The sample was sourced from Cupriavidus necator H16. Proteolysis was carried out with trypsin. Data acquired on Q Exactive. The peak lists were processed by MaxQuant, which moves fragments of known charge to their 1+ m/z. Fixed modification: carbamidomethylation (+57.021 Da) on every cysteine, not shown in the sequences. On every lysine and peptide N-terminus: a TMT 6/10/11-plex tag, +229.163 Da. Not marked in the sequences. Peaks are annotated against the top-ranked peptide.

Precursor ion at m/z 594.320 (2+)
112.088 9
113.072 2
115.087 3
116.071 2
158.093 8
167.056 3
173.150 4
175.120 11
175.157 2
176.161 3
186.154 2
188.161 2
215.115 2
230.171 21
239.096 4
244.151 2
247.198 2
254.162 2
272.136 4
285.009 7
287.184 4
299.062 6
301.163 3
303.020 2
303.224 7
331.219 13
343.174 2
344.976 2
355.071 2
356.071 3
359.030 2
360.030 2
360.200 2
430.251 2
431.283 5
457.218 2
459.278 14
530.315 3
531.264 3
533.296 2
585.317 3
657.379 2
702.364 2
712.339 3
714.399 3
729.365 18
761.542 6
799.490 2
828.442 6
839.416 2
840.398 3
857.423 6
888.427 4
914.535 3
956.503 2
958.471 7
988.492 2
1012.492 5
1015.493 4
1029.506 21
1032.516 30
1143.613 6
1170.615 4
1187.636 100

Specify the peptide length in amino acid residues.
10 residues in total.

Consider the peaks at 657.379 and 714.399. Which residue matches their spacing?
Between the peaks lies a gap of 57.020, matching glycine (G), for which the residue mass is 57.021.

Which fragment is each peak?
parent	1187.64
intact tag	230.17
y8	729.37
b2	459.28
b1	331.22
y1	175.12
imm(R-NH3)	112.09
y1-NH3	158.09
a1	303.22
y9	857.42
b6	828.44
a2	431.28
y3-NH3	272.14
y9-NH3	840.40
parent-H2O++	585.32
y8-NH3	712.34
y6	531.26
b5	714.40
y4	360.20
b8	956.50
b4	657.38
y2-NH3	215.12
y5-NH3	457.22
y4-NH3	343.17
y9-H2O	839.42

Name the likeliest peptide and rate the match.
{"TQPTGNAGGR": "confident, 99%"}

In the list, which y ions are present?
y1, y4, y6, y8 and y9.